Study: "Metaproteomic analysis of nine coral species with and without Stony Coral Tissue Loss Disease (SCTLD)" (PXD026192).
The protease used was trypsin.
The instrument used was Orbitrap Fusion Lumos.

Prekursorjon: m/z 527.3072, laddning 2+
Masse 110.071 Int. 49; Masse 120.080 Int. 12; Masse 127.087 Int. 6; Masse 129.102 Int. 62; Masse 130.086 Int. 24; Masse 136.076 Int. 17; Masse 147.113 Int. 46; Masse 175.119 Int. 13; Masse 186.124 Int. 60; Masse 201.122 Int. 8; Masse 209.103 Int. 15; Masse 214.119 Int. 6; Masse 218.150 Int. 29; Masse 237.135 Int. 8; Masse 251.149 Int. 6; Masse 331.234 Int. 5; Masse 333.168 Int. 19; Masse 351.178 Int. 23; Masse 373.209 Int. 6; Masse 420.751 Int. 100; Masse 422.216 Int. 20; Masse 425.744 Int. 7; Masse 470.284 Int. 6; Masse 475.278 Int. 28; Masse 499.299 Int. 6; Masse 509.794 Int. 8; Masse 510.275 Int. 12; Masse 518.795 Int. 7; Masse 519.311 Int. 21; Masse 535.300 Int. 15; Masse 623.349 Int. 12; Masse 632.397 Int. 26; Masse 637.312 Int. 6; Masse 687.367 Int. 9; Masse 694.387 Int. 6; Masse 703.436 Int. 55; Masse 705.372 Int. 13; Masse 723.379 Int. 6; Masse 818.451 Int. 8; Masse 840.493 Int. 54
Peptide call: NVHAISTLAK
How sure: 99%
Mods: none
Molecular formula: C46H80N14O14
Calculated monoisotopic mass: 1052.5978 Da
Bonds covered: 8 of 9
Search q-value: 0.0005
Precursor neutral mass: 1052.600 Da
Ion assignments:
Masse 110.071 Int. 49 [H immonium]; Masse 120.080 Int. 12 [unassigned]; Masse 127.087 Int. 6 [unassigned]; Masse 129.102 Int. 62 [y1-H2O+]; Masse 130.086 Int. 24 [y1-NH3+]; Masse 136.076 Int. 17 [unassigned]; Masse 147.113 Int. 46 [y1+]; Masse 175.119 Int. 13 [unassigned]; Masse 186.124 Int. 60 [a2+]; Masse 201.122 Int. 8 [y2-NH3+]; Masse 209.103 Int. 15 [internal HA]; Masse 214.119 Int. 6 [b2+]; Masse 218.150 Int. 29 [y2+]; Masse 237.135 Int. 8 [internal VH]; Masse 251.149 Int. 6 [unassigned]; Masse 331.234 Int. 5 [y3+]; Masse 333.168 Int. 19 [b3-H2O+]; Masse 351.178 Int. 23 [b3+]; Masse 373.209 Int. 6 [internal AIST]; Masse 420.751 Int. 100 [y8++]; Masse 422.216 Int. 20 [b4+]; Masse 425.744 Int. 7 [unassigned]; Masse 470.284 Int. 6 [y9++]; Masse 475.278 Int. 28 [unassigned]; Masse 499.299 Int. 6 [unassigned]; Masse 509.794 Int. 8 [unassigned]; Masse 510.275 Int. 12 [unassigned]; Masse 518.795 Int. 7 [prec-NH3++]; Masse 519.311 Int. 21 [y5+]; Masse 535.300 Int. 15 [b5+]; Masse 623.349 Int. 12 [unassigned]; Masse 632.397 Int. 26 [y6+]; Masse 637.312 Int. 6 [unassigned]; Masse 687.367 Int. 9 [unassigned]; Masse 694.387 Int. 6 [unassigned]; Masse 703.436 Int. 55 [y7+]; Masse 705.372 Int. 13 [b7-H2O+]; Masse 723.379 Int. 6 [b7+]; Masse 818.451 Int. 8 [b8-H2O+]; Masse 840.493 Int. 54 [y8+]